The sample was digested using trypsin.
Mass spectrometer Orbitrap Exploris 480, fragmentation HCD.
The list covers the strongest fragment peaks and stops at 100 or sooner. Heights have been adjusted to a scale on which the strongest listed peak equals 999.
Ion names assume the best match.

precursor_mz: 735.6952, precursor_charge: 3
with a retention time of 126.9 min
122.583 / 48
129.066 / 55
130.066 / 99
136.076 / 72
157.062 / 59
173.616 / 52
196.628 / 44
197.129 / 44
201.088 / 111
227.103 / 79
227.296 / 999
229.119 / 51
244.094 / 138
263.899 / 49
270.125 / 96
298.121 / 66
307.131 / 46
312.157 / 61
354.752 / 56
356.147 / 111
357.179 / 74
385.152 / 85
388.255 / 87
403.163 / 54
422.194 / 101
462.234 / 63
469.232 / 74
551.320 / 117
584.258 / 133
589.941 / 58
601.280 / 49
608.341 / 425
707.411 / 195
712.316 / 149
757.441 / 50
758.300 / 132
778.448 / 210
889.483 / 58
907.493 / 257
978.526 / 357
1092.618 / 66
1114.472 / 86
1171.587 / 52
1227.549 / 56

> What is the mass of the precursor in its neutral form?
2204.064 Da; that is (m/z − 1.00728) times 3.

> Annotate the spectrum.
129.066 internal GA, 136.076 imm(Y), 201.088 internal AE, 227.103 internal PE, 229.119 internal LD, 244.094 internal DQ, 298.121 b_2-18, 356.147 internal PEE, 357.179 internal LDQ, 385.152 b_3-18, 388.255 y_4, 403.163 b_3, 469.232 internal PEEL, 551.320 y_5, 584.258 internal PEELD, 608.341 y_6, 707.411 y_7, 712.316 internal PEELDQ, 758.300 b_6, 778.448 y_8, 889.483 y_9-18, 907.493 y_9, 978.526 y_10, 1114.472 b_9, 1227.549 b_10

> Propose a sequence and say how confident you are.
EWSPEELDQIAEAVGYGALK (0.99)

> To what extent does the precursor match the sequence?
Theoretical m/z 735.6952; mass error 0.0 ppm.

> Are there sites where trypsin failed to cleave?
There are none.

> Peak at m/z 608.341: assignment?
The signal at m/z 608.341 corresponds to y_6, namely the last 6 residues (GYGALK), charge 1+.

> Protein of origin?
Arginine--tRNA ligase, cytoplasmic (At1g66530, Q9C713), residues 426 to 445 (not unique: other genes encoding it, 3).